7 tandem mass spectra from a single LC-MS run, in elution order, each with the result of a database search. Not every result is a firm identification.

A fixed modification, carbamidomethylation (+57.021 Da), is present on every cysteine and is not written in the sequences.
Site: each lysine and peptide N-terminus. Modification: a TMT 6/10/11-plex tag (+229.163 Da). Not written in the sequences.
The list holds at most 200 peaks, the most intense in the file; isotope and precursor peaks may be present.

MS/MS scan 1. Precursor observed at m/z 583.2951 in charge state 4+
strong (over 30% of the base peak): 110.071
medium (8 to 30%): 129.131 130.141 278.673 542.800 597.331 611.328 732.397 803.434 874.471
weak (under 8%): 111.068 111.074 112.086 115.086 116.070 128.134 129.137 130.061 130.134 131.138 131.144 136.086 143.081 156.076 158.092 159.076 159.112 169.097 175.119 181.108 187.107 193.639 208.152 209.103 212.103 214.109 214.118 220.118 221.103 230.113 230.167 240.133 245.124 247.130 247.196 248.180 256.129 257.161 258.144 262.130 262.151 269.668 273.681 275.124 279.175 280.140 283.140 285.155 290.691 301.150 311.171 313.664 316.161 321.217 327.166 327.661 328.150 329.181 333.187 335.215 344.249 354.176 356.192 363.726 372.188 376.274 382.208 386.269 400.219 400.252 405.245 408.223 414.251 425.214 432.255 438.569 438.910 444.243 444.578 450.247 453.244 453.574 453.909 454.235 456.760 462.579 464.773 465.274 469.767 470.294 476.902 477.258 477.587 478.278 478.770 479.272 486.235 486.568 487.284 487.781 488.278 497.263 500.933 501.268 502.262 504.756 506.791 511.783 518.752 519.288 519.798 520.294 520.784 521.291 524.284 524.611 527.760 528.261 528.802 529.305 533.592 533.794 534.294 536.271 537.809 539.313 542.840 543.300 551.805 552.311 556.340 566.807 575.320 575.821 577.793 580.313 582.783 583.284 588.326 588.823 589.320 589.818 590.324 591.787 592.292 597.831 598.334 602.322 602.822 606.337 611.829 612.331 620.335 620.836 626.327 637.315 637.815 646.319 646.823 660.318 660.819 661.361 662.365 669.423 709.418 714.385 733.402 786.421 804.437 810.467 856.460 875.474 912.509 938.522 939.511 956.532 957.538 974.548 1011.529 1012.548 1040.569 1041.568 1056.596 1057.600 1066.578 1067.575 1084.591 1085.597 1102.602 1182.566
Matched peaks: 110.071 imm H | 111.074 imm H iso1 | 112.086 imm R-NH3 | 115.086 int. AA-CO | 128.134 reporter | 129.131 reporter | 129.137 reporter | 130.134 reporter | 130.141 reporter | 131.138 reporter | 131.144 reporter | 143.081 int. AA | 158.092 y1-NH3 | 159.076 int. GT | 159.112 int. SV-CO | 169.097 int. SV-H2O | 175.119 y1 | 181.108 int. HA-CO | 187.107 int. SV | 193.639 b1^2+ | 209.103 int. HA | 212.103 int. AAS-H2O | 214.118 int. AAA | 230.113 int. AAS | 230.167 tag ion | 240.133 int. ASV-H2O | 245.124 y2-NH3 | 247.130 int. HH-CO | 258.144 int. ASV | 262.151 y2 | 275.124 int. HH | 278.673 b3-H3PO4^2+ | 279.175 b3-H3PO4^2+ iso1 | 280.140 int. HAA | 285.155 int. AAAA | 301.150 int. AAAS | 316.161 y3-NH3 | 327.661 b3^2+ | 329.181 int. AASV | 333.187 y3 | 335.215 b4-H3PO4^2+ | 363.726 b5-H3PO4^2+ | 386.269 b1 | 432.255 y4 | 454.235 b6-H2O^2+ | 470.294 b2-NH3 | 478.770 b7-H3PO4^2+ | 479.272 b7-H3PO4^2+ iso1 | 486.235 b10^3+ | 486.568 b10^3+ iso1 | 497.263 y11-H2O^2+ | 502.262 y5-NH3 | 518.752 b7-H2O^2+ | 519.288 y5 | 520.294 y5 iso1 | 527.760 b7^2+ | 528.261 b7^2+ iso1 | 533.592 b12^3+ | 542.800 b8-H3PO4^2+ | 543.300 b8-H3PO4^2+ iso1 | 556.340 b3-H3PO4 | 590.324 y6 | 591.787 b8^2+ | 592.292 b8^2+ iso1 | 611.328 b9-H3PO4^2+ | 611.829 b9-H3PO4^2+ iso1 | 612.331 b9-H3PO4^2+ iso2 | 660.318 b9^2+ | 660.819 b9^2+ iso1 | 661.361 y7 | 662.365 y7 iso1 | 669.423 b4-H3PO4 | 714.385 y8-H2O | 732.397 y8 | 733.402 y8 iso1 | 803.434 y9 | 804.437 y9 iso1 | 856.460 y10-H2O | 874.471 y10 | 875.474 y10 iso1 | 956.532 b7-H3PO4 | 957.538 b7-H3PO4 iso1 | 1011.529 y11 | 1084.591 b8-H3PO4 | 1085.597 b8-H3PO4 iso1 | 1182.566 b8
ID: RTS[Phospho]LGTEQHHAAAAASVASR - uncertain; or RT[Phospho]SLGTEQHHAAAAASVASR - uncertain
Positional isomers that this scan does not fully resolve.

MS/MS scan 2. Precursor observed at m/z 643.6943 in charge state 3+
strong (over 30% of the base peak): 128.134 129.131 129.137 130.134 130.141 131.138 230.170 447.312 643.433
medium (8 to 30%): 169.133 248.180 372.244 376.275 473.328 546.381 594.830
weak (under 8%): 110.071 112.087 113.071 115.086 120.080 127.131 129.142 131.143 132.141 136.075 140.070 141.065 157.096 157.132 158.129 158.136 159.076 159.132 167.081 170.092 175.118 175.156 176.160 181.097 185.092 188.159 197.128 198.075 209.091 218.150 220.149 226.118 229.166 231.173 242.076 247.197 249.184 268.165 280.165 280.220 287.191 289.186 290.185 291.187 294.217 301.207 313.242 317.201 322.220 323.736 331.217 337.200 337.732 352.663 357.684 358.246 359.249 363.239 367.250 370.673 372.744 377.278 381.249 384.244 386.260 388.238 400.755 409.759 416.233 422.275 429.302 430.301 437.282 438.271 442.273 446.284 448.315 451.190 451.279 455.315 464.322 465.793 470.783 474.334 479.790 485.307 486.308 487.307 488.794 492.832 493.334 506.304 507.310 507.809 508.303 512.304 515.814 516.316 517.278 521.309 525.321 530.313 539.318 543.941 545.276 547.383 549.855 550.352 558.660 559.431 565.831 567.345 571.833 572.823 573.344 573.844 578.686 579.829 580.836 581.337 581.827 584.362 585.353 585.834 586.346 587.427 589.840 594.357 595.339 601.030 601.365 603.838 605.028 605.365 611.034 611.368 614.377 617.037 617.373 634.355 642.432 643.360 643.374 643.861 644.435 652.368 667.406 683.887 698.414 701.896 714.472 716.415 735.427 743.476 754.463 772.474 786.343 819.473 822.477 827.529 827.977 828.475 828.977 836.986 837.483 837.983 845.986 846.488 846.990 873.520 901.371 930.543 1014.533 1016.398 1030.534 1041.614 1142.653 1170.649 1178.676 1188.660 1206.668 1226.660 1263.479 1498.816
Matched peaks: 127.131 reporter | 128.134 reporter | 129.131 reporter | 129.137 reporter | 129.142 reporter | 130.134 reporter | 130.141 reporter | 131.138 reporter | 131.143 reporter | 132.141 reporter iso1 | 230.170 tag ion | 231.173 tag ion iso1 | 268.165 int. PVA | 294.217 b1^2+ | 322.220 y4^2+ | 337.732 b2^2+ | 359.249 y1-NH3 | 372.244 b3-H3PO4^2+ | 372.744 b3-H3PO4^2+ iso1 | 376.275 y1 | 377.278 y1 iso1 | 400.755 b4-H3PO4^2+ | 429.302 y2-H2O | 447.312 y2 | 448.315 y2 iso1 | 451.279 b5-H3PO4^2+ | 479.790 b6-H3PO4^2+ | 530.313 b7-H3PO4^2+ | 546.381 y3 | 547.383 y3 iso1 | 559.431 a1 | 587.427 b1 | 594.830 b8-H3PO4^2+ | 611.034 precursor-H3PO4^3+ | 611.368 precursor-H3PO4^3+ iso1 | 743.476 b3-H3PO4 | 754.463 y5-H2O | 772.474 y5 | 873.520 y6 | 930.543 y7 | 1188.660 b8-H3PO4
ID: KSS[Phospho]GTGTEPVAK - favoured; or KS[Phospho]SGTGTEPVAK - outside chance
Positional isomers that this scan does not fully resolve.

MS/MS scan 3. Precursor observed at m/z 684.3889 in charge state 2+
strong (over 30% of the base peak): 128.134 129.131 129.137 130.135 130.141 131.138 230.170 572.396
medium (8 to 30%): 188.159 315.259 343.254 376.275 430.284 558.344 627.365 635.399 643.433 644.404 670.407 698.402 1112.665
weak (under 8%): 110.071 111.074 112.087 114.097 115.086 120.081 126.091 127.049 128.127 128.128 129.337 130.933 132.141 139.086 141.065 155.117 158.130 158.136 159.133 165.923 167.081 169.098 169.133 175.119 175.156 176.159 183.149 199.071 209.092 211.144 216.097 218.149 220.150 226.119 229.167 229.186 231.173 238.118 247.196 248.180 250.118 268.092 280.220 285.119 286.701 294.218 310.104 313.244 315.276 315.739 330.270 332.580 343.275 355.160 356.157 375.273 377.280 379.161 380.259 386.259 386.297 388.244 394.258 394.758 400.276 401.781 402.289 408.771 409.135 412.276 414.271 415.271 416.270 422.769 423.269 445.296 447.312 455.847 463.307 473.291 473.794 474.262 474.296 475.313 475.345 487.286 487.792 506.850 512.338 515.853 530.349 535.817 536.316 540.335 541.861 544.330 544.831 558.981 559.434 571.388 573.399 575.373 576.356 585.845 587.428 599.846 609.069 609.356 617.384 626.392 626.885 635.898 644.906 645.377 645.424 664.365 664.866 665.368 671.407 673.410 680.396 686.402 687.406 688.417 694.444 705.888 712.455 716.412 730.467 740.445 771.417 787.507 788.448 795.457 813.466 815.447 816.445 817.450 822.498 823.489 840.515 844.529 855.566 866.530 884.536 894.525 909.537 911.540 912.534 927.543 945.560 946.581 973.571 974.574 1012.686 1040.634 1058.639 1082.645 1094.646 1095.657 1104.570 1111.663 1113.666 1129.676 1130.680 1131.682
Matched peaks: 128.127 reporter | 128.128 reporter | 128.134 reporter | 129.131 reporter | 129.137 reporter | 130.135 reporter | 130.141 reporter | 131.138 reporter | 132.141 reporter iso1 | 230.170 tag ion | 231.173 tag ion iso1 | 315.259 a1 | 343.254 b1 | 376.275 y1 | 377.280 y1 iso1 | 402.289 a2 | 412.276 b2-H2O | 430.284 b2 | 475.345 y2 | 530.349 a3 | 540.335 b3-H2O | 558.344 b3 | 572.396 y3 | 573.399 y3 iso1 | 627.365 b4-H3PO4 | 635.399 precursor-H3PO4^2+ | 635.898 precursor-H3PO4^2+ iso1 | 643.433 y4 | 698.402 b5-H3PO4 | 712.455 y5-H3PO4 | 795.457 b6-H3PO4 | 840.515 y6-H3PO4 | 894.525 b7-H3PO4 | 927.543 y7-H3PO4
ID: ISQS[Phospho]APVK - secure

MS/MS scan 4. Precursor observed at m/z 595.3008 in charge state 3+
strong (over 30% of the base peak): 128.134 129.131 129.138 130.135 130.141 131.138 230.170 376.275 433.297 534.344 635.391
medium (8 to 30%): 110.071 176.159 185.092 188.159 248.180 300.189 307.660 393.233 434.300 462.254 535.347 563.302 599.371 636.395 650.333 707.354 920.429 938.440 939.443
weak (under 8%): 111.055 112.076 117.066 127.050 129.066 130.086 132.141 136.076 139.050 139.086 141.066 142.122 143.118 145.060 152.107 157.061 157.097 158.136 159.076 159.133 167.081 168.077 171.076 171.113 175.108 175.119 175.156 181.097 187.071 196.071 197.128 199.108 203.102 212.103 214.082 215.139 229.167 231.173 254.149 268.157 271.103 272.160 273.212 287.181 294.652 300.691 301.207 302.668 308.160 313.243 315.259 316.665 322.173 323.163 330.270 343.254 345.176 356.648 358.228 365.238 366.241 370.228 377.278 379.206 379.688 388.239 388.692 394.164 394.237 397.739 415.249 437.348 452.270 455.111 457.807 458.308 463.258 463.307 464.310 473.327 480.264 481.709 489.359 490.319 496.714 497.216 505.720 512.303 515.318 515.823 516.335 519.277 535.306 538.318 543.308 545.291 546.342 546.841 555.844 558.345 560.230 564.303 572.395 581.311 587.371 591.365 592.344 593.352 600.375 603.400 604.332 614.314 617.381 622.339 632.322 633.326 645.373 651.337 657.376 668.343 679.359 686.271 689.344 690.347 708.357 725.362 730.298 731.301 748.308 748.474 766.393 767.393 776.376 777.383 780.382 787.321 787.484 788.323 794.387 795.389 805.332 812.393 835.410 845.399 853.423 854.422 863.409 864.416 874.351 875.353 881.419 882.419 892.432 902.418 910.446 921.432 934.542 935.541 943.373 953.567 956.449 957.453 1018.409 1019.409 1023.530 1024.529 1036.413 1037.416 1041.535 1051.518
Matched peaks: 117.066 int. SG-CO | 127.050 int. SG-H2O | 128.134 reporter | 129.131 reporter | 129.138 reporter | 130.135 reporter | 130.141 reporter | 131.138 reporter | 132.141 reporter iso1 | 136.076 imm Y | 141.066 int. TG-H2O | 143.118 int. GL-CO | 145.060 int. SG | 159.076 int. TG | 171.113 int. GL | 175.108 int. TT-CO | 185.092 int. TT-H2O | 197.128 int. LT-H2O | 203.102 int. TT | 215.139 int. LT | 230.170 tag ion | 231.173 tag ion iso1 | 254.149 int. GLT-H2O | 272.160 int. GLT | 345.176 int. SSGL | 365.238 a1 | 366.241 a1 iso1 | 376.275 y1 | 377.278 y1 iso1 | 393.233 b1 | 394.237 b1 iso1 | 433.297 y2 | 434.300 y2 iso1 | 452.270 a2 | 462.254 b2-H2O | 463.258 b2-H2O iso1 | 480.264 b2 | 516.335 y3-H2O | 534.344 y3 | 535.347 y3 iso1 | 563.302 b3-H3PO4 | 564.303 b3-H3PO4 iso1 | 617.381 y4-H2O | 635.391 y4 | 636.395 y4 iso1 | 650.333 b4-H3PO4 | 651.337 b4-H3PO4 iso1 | 707.354 b5-H3PO4 | 708.357 b5-H3PO4 iso1 | 730.298 b4-H2O | 731.301 b4-H2O iso1 | 748.308 b4 | 748.474 y5 | 787.321 b5-H2O | 787.484 y6-H2O | 788.323 b5-H2O iso1 | 794.387 b6-H3PO4 | 795.389 b6-H3PO4 iso1 | 805.332 b5 | 874.351 b6-H2O | 875.353 b6-H2O iso1 | 881.419 b7-H3PO4 | 882.419 b7-H3PO4 iso1 | 938.440 b8-H3PO4 | 939.443 b8-H3PO4 iso1 | 1018.409 b8-H2O | 1019.409 b8-H2O iso1 | 1036.413 b8 | 1037.416 b8 iso1 | 1051.518 b9-H3PO4
ID: YST[Phospho]SGSSGLTTGK - uncertain; or YS[Phospho]TSGSSGLTTGK - outside chance; or YSTS[Phospho]GSSGLTTGK - outside chance
Positional isomers that this scan does not fully resolve.

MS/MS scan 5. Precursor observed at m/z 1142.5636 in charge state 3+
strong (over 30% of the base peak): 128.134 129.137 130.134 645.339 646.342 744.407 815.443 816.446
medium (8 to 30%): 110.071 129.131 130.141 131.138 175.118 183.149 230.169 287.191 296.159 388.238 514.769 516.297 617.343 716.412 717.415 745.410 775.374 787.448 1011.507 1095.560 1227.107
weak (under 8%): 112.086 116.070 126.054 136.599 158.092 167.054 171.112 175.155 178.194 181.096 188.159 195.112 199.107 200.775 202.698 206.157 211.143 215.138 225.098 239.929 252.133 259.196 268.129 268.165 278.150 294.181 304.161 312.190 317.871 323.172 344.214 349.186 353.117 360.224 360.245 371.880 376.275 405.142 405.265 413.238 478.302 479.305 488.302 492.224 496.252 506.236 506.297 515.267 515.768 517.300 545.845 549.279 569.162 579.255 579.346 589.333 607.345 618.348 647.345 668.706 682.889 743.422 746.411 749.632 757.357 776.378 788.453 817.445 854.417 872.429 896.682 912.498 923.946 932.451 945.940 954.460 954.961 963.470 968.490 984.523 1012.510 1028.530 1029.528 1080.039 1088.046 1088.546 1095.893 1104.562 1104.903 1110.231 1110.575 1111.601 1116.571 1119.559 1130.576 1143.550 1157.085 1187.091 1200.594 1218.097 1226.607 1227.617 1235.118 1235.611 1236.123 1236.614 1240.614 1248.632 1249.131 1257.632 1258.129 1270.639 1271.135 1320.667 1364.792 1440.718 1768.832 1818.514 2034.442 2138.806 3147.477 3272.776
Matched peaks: 110.071 imm H | 112.086 imm R-NH3 | 128.134 reporter | 129.131 reporter | 129.137 reporter | 130.134 reporter | 130.141 reporter | 131.138 reporter | 158.092 y1-NH3 | 171.112 int. VA | 175.118 y1 | 181.096 int. PT-H2O | 183.149 int. PL-CO | 195.112 int. PP | 199.107 int. PT | 211.143 int. PL | 215.138 int. LT | 225.098 int. SH | 230.169 tag ion | 259.196 a1 | 268.165 int. VAP | 278.150 int. PPT-H2O | 287.191 b1 | 294.181 int. TPL-H2O | 296.159 int. PPT | 304.161 y2 | 312.190 int. TPL | 360.245 a2 | 388.238 b2 | 405.142 int. SGME | 413.238 int. TPLT | 488.302 a3 | 492.224 y4 | 506.297 int. PPTPL | 514.769 y9^2+ | 515.267 y9^2+ iso1 | 515.768 y9^2+ iso2 | 516.297 b3 | 517.300 b3 iso1 | 549.279 y10-H3PO4^2+ | 579.255 y5 | 607.345 int. PPTPLT | 617.343 a4 | 618.348 a4 iso1 | 645.339 b4 | 646.342 b4 iso1 | 647.345 b4 iso2 | 716.412 a5 | 717.415 a5 iso1 | 744.407 b5 | 745.410 b5 iso1 | 746.411 b5 iso2 | 775.374 y7 | 776.378 y7 iso1 | 787.448 a6 | 788.453 a6 iso1 | 815.443 b6 | 816.446 b6 iso1 | 817.445 b6 iso2 | 912.498 b7 | 1011.507 y9-NH3 | 1012.510 y9-NH3 iso1 | 1028.530 y9 | 1029.528 y9 iso1
ID: GTQEVAPPTPLTPTSHTANTS[Phospho]PRPVSGMER - favoured

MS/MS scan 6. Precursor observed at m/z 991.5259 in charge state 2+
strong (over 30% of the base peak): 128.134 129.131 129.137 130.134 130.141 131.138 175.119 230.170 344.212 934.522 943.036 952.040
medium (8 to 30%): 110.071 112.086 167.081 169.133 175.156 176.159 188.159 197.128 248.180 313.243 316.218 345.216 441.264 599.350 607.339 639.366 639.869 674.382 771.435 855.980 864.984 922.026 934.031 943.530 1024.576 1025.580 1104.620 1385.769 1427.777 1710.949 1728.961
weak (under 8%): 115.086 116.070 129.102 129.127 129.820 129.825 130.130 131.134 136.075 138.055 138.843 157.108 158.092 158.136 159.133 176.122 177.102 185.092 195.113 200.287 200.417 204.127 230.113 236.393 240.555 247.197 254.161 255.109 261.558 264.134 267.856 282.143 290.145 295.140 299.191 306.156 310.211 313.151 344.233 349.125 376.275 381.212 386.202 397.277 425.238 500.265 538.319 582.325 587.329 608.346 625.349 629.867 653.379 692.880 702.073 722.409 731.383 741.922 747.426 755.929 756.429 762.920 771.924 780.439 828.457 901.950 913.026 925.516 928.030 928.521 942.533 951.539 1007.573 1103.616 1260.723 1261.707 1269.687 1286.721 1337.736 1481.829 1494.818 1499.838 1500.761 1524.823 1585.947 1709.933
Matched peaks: 112.086 imm R-NH3 | 128.134 reporter | 129.127 reporter | 129.131 reporter | 129.137 reporter | 130.130 reporter | 130.134 reporter | 130.141 reporter | 131.134 reporter | 131.138 reporter | 157.108 y1-H2O | 158.092 y1-NH3 | 175.119 y1 | 176.122 y1 iso1 | 230.170 tag ion | 290.145 y2 | 295.140 int. PSQ-H2O | 310.211 int. LPV | 313.151 int. PSQ | 316.218 a1 | 344.212 b1 | 345.216 b1 iso1 | 386.202 y3-NH3 | 425.238 int. PVLD | 441.264 b2 | 538.319 b3 | 582.325 y5-NH3 | 599.350 y5 | 607.339 b4-H3PO4 | 608.346 b4-H3PO4 iso1 | 639.366 y11^2+ | 722.409 y13-H3PO4^2+ | 942.533 precursor-H3PO4^2+ | 1024.576 y9 | 1025.580 y9 iso1 | 1481.829 b12-H3PO4
ID: NPPS[Phospho]PRPSQLPVLDR - secure

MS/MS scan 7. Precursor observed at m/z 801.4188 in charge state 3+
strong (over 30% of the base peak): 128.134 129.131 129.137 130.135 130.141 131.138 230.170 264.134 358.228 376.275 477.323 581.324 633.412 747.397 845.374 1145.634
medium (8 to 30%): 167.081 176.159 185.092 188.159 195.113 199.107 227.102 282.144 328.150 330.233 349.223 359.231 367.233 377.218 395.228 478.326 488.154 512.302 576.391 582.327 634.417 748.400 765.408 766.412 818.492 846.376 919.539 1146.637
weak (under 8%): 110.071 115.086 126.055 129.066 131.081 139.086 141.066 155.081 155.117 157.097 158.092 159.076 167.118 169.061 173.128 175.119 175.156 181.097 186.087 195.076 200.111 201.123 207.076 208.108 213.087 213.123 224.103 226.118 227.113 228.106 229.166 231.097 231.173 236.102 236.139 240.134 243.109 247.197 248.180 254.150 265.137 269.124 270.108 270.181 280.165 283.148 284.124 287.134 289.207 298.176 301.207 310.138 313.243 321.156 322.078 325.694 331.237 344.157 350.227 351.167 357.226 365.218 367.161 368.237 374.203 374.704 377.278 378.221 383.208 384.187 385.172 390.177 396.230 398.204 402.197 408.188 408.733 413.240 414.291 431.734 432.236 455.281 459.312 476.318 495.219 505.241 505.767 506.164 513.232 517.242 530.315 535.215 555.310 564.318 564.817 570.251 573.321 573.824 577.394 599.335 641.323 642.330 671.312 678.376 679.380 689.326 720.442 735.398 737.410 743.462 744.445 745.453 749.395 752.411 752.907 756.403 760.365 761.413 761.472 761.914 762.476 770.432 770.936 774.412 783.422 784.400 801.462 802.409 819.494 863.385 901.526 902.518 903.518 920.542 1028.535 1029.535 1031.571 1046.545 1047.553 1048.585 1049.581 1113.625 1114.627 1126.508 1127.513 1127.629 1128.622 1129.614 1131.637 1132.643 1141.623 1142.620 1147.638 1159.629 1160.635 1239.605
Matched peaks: 128.134 reporter | 129.131 reporter | 129.137 reporter | 130.135 reporter | 130.141 reporter | 131.081 int. TG-CO | 131.138 reporter | 141.066 int. TG-H2O | 155.081 int. PG | 157.097 int. GV | 158.092 int. GQ-CO | 159.076 int. TG | 167.081 int. PS-H2O | 167.118 int. PP-CO | 173.128 int. SI-CO | 185.092 int. PS | 186.087 int. GQ | 195.113 int. PP | 199.107 int. PE-CO | 200.111 int. PE-CO iso1 | 201.123 int. SI | 213.087 int. ET-H2O | 227.102 int. PE | 228.106 int. PE iso1 | 230.170 tag ion | 231.097 int. ET | 231.173 tag ion iso1 | 243.109 int. GQG | 264.134 int. PSP-H2O | 265.137 int. PSP-H2O iso1 | 269.124 int. TGQ-H2O | 280.165 int. PSI-H2O | 282.144 int. PSP | 283.148 int. PSP iso1 | 287.134 int. TGQ | 298.176 int. PSI | 310.138 int. PET-H2O | 322.078 int. PGS[Phospho] | 328.150 int. PET | 330.233 a1 | 331.237 a1 iso1 | 344.157 int. TGQG | 358.228 b1 | 359.231 b1 iso1 | 376.275 y1 | 377.278 y1 iso1 | 385.172 int. PETG | 395.228 int. PPSI | 396.230 int. PPSI iso1 | 455.281 b2 | 459.312 y2-H2O | 477.323 y2 | 478.326 y2 iso1 | 506.164 int. PGS[Phospho]PS | 512.302 b3 | 513.232 int. PETGQ | 564.318 y9-H2O^2+ | 564.817 y9-H2O^2+ iso1 | 570.251 int. PETGQG | 573.321 y9^2+ | 573.824 y9^2+ iso1 | 576.391 y3 | 577.394 y3 iso1 | 581.324 b4-H3PO4 | 582.327 b4-H3PO4 iso1 | 633.412 y4 | 634.417 y4 iso1 | 678.376 b5-H3PO4 | 679.380 b5-H3PO4 iso1 | 743.462 y5-H2O | 744.445 y5-NH3 | 745.453 y5-NH3 iso1 | 761.472 y5 | 761.914 y13-NH3^2+ | 762.476 y5 iso1 | 765.408 b6-H3PO4 | 766.412 b6-H3PO4 iso1 | 770.432 y13^2+ | 770.936 y13^2+ iso1 | 818.492 y6 | 819.494 y6 iso1 | 845.374 b6-H2O | 846.376 b6-H2O iso1 | 863.385 b6 | 901.526 y7-H2O | 902.518 y7-NH3 | 903.518 y7-NH3 iso1 | 919.539 y7 | 920.542 y7 iso1 | 1046.545 b9-H3PO4 | 1047.553 b9-H3PO4 iso1 | 1048.585 y8 | 1049.581 y8 iso1 | 1126.508 b9-H2O | 1127.513 b9-H2O iso1 | 1127.629 y9-H2O | 1145.634 y9 | 1146.637 y9 iso1 | 1147.638 y9 iso2 | 1159.629 b10-H3PO4 | 1160.635 b10-H3PO4 iso1 | 1239.605 b10-H2O
ID: QPGS[Phospho]PSPPSIPETGQGVTK - favoured; or QPGSPS[Phospho]PPSIPETGQGVTK - outside chance
Positional isomers that this scan does not fully resolve.

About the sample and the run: The biological material was derived from Homo sapiens. Sample details: material: biliary tract cancer cells; strain: KKU-213; time: 30 min; extract: Fe(III)-IMAC phosphopeptide enrichment. Proteins were cut into peptides with trypsin. Measurements were performed with Q Exactive as the instrument.